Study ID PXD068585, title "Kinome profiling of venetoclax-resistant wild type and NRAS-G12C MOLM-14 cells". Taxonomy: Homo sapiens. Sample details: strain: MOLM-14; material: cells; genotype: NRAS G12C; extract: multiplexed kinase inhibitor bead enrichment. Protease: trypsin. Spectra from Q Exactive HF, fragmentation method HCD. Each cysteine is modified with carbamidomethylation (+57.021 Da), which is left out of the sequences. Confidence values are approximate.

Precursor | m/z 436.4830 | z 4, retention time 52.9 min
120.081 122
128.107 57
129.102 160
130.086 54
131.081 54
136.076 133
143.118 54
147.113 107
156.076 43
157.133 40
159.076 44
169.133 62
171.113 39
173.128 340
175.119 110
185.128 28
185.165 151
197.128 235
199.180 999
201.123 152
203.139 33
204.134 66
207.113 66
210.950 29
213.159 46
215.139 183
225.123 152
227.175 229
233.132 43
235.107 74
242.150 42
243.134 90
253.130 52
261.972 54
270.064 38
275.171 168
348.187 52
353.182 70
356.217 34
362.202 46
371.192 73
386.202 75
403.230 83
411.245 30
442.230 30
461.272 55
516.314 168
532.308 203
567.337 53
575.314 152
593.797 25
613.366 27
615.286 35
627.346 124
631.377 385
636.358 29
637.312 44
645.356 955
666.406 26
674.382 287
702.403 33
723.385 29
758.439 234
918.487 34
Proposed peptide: LVSAVSHMHDVGVVHR
Est. probability: 0.90
Precursor error: -1.0 ppm | Intensity explained: 7% | Protein: Ribosomal protein S6 kinase alpha-5 (RPS6KA5, O75582) | Residues: 528-543 | Species: Homo sapiens | Measured neutral mass: 1741.903 Da | Order not fixed by the main ion series: L1-V2, S3-V5, H7-M8, H9-D10, G12-V13, V14-H15
Labelled peaks: 175.119 -> y1; 185.165 -> a2; 213.159 -> b2; 411.245 -> y3; 567.337 -> y5; 593.797 -> y10++; 637.312 -> y11++; 666.406 -> y6; 918.487 -> y8